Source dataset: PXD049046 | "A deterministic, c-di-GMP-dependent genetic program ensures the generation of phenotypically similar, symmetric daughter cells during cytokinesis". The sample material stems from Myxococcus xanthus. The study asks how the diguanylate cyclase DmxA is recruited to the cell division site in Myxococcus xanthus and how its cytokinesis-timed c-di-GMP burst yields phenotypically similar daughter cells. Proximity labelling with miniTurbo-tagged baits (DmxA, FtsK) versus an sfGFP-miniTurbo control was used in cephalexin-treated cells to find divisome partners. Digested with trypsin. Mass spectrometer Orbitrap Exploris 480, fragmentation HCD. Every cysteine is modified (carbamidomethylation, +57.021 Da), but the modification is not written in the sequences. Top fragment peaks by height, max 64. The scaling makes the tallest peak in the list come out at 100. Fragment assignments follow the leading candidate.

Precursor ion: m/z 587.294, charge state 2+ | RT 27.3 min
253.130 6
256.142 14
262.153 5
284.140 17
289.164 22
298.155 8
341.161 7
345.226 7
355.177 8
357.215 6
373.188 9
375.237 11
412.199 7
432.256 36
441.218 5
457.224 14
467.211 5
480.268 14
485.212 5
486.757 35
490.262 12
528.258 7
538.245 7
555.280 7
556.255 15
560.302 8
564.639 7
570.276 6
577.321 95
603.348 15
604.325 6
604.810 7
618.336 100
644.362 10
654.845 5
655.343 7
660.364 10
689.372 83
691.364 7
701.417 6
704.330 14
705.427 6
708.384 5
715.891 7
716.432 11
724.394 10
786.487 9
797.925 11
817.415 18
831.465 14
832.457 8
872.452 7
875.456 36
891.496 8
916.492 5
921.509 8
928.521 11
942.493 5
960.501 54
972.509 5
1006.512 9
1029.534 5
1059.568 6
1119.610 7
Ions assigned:
345.226 → y3 +LGR
432.256 → y4 +S
618.336 → y5 +W
689.372 → y6 +A
875.456 → y7 +W
972.509 → y8 +P
486.757 → y8++
1029.534 → y9 +G
485.212 → b5
556.255 → b6 +A
467.211 → b5-H2O
538.245 → b6-H2O
457.224 → a5
528.258 → a6
341.161 → internal GPW
355.177 → internal PWA
412.199 → internal GPWA
Best candidate: SGGPWAWSLGR - 99%
Modifications: none
Theoretical neutral mass: 1172.5727 Da
Intensity explained: 41%
Backbone bonds with an ion: 7 of 10
Measured neutral mass: 1172.573 Da